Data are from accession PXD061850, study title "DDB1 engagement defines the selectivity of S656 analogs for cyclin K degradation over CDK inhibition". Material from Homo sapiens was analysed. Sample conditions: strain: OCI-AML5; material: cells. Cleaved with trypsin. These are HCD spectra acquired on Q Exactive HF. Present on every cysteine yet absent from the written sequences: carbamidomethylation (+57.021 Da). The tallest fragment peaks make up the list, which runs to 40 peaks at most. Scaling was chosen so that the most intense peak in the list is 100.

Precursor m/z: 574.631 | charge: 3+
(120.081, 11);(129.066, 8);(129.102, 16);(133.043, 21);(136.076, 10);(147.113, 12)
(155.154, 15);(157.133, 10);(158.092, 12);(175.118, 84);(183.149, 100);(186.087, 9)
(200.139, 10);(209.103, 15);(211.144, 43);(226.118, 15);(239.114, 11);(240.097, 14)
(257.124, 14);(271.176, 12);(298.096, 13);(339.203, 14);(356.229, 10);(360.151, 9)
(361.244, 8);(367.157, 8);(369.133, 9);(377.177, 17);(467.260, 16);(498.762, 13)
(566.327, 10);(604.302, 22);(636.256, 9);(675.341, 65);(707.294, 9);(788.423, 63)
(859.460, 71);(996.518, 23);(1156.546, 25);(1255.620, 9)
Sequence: (+26.02)-LAQQVCHAIANISDR [fairly high]
Monoisotopic mass: 1720.8679 Da; Cleavages seen: 11 of 14; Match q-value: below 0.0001; Source protein: Condensin complex subunit 1 (NCAPD2, Q15021); Organism: Homo sapiens; Order not fixed by the main ion series: L1-A2, N11-I12, S13-D14
Matched peaks: imm(C(cam)) (133.043), y(1)-NH3 (158.092), y(1) (175.118), a(2) (183.149), int AN (186.087), int HA (209.103), b(2) (211.144), int QQ (257.124), int CH (298.096), b(3) (339.203), y(3)-NH3 (360.151), int CHA (369.133), y(3) (377.177), b(4) (467.260), y(9)^2+ (498.762), b(5) (566.327), y(5) (604.302), y(6) (675.341), y(7) (788.423), y(8) (859.460), y(9) (996.518), y(10) (1156.546), y(11) (1255.620)